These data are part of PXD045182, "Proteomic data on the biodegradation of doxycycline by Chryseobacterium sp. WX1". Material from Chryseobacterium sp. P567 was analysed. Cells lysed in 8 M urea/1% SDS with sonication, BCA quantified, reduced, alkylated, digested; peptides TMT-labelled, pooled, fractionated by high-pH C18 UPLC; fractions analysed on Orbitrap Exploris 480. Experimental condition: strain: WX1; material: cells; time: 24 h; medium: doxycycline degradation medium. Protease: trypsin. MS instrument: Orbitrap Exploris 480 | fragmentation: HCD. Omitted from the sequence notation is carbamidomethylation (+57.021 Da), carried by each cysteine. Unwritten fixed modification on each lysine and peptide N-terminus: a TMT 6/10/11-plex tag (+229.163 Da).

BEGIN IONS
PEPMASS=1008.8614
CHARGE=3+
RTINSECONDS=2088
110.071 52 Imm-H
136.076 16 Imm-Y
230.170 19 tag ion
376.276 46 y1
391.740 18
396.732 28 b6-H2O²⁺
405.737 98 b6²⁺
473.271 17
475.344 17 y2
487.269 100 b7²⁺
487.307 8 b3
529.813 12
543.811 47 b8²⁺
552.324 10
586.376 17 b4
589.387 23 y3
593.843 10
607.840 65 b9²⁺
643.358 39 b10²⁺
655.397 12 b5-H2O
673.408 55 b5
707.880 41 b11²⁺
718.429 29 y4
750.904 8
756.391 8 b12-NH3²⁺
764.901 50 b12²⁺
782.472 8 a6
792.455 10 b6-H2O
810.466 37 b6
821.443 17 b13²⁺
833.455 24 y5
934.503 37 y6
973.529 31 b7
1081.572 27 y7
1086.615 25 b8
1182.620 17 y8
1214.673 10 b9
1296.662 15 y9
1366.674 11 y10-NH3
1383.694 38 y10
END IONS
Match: VASVSHYIQAENISNTFTDENVK, very high, 99%
Elemental formula: C127[13C]8H212N32[15N]2O44; Intensity explained: 94%; Precursor neutral mass: 3023.562 Da